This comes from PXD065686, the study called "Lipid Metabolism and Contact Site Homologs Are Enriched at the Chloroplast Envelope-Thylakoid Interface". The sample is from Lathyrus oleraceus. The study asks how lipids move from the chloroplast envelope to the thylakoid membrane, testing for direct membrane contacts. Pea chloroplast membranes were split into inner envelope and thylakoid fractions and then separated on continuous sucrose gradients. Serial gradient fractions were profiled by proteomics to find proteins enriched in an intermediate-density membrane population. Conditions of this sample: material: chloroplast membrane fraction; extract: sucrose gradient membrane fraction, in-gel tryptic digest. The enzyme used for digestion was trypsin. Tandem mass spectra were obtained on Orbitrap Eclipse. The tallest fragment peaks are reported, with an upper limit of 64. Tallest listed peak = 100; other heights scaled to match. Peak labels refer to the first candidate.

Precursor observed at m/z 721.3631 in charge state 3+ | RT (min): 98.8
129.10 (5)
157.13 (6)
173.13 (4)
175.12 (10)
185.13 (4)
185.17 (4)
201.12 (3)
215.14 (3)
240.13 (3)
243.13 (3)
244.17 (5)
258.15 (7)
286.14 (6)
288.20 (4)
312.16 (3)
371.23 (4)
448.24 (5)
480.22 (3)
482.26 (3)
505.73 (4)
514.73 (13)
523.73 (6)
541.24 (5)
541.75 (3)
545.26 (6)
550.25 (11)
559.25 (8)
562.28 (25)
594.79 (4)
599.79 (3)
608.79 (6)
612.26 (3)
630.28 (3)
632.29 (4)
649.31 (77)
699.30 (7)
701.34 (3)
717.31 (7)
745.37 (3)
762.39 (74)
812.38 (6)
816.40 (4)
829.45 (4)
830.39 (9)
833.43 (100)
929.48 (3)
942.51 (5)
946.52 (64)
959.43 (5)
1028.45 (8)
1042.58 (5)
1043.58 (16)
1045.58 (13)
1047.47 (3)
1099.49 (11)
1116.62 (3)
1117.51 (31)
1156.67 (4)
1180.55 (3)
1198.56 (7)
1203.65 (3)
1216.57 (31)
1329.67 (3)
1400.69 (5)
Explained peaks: 175.12 (y1); 288.20 (y2); 448.24 (y3); 562.28 (y4); 649.31 (y5); 762.39 (y6); 833.43 (y7); 946.52 (y8); 1045.58 (y9); 1116.62 (y10); 1203.65 (y11); 258.15 (b2); 630.28 (b6); 717.31 (b7); 830.39 (b8); 959.43 (b9); 480.22 (b9(2+)); 523.73 (b10(2+)); 1117.51 (b11); 559.25 (b11(2+)); 1216.57 (b12); 608.79 (b12(2+)); 1329.67 (b13); 1400.69 (b14); 545.26 (y4-NH3); 632.29 (y5-NH3); 745.37 (y6-NH3); 816.40 (y7-NH3); 929.48 (y8-NH3); 240.13 (b2-H2O); 612.26 (b6-H2O); 699.30 (b7-H2O); 812.38 (b8-H2O); 1028.45 (b10-H2O); 514.73 (b10-H2O(2+)); 1099.49 (b11-H2O); 550.25 (b11-H2O(2+)); 1198.56 (b12-H2O); 599.79 (b12-H2O(2+)); 157.13 (int IA-CO); 173.13 (int SI-CO); 185.13 (int IA); 201.12 (int SI); 215.14 (int IE-CO); 243.13 (int IE); 371.23 (int SAVI)
Match: EKGEDASIESAVIAISNC(+57.02)LR
Confidence in the match: confident, 99%
Other possibilities: none
Mods: carbamidomethylation on C18 | Molecular formula: C89H152N26O34S | Mass error: -0.5 ppm | Share of listed intensity explained: 88% | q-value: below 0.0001 | Source protein: TPM domain-containing protein (KIW84_061990, A0A9D5A330) | Protein positions: 211-230 | Taxon: Pisum sativum | Neutral mass: 2161.067 Da | Residues the ladder does not order: E1-K2, G3-A6